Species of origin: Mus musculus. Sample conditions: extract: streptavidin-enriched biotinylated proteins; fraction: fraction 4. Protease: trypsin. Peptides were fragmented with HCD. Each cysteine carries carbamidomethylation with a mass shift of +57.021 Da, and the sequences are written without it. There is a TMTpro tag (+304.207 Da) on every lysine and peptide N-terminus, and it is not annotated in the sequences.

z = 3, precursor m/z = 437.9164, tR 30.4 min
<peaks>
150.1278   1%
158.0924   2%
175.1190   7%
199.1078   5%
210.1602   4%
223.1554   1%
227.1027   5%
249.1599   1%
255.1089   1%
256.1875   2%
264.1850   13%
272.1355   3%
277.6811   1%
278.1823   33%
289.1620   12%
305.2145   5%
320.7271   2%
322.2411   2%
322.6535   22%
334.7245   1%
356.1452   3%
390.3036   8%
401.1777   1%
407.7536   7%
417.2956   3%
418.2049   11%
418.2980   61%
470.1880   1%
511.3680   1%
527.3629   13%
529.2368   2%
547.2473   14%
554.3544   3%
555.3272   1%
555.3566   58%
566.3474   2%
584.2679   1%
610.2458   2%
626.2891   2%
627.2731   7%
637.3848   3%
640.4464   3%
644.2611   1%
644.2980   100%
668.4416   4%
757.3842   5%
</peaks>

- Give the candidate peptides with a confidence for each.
  LHIPEENR (99%)

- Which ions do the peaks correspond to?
  y1: 175.1190
y2: 289.1620
y3: 418.2049
y4: 547.2473
y5: 644.2980
y5^2: 322.6535
y6: 757.3842
b1: 418.2980
b2: 555.3566
b2^2: 278.1823
b3: 668.4416
b3^2: 334.7245
y1-17: 158.0924
y2-17: 272.1355
y3-17: 401.1777
y4-18: 529.2368
y5-18: 626.2891
y5-17: 627.2731
a1: 390.3036
a2: 527.3629
a3: 640.4464
int PE-28: 199.1078
int PE: 227.1027
int PEE: 356.1452
int PEEN: 470.1880
intact tag: 305.2145